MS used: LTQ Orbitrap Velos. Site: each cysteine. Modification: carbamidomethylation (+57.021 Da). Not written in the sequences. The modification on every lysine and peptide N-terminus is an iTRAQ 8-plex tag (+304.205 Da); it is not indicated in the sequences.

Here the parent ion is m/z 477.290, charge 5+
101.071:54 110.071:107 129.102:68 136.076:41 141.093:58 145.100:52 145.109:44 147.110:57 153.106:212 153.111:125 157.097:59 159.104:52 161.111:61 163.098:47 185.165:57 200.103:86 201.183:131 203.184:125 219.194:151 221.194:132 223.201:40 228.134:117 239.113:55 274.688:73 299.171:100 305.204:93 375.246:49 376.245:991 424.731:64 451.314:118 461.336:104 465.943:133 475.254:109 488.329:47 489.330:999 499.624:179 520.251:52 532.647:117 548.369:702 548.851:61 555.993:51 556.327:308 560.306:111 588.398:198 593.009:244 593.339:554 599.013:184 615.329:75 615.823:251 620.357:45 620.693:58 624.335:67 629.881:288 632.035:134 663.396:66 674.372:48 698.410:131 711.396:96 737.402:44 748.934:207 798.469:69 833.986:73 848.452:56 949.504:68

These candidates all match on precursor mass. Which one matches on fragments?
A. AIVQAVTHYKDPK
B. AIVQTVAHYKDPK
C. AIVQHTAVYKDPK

Option A. Tally of matched b and y ions: 18 for A, 14 for B and 12 for C.

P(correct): 99%
Assignments:
451.31: y1
548.37: y2
274.69: y2++
663.40: y3
629.88: y5++
698.41: y6++
465.94: y6+++
748.93: y7++
499.62: y7+++
798.47: y8++
532.65: y8+++
833.99: y9++
556.33: y9+++
599.01: y10+++
632.04: y11+++
376.25: b1
489.33: b2
588.40: b3
461.34: a2
200.10: QA internal
228.13: VQ internal
239.11: TH internal
299.17: VQA internal
711.40: YKD internal
848.45: HYKD internal
101.07: imm Q
110.07: imm H
136.08: imm Y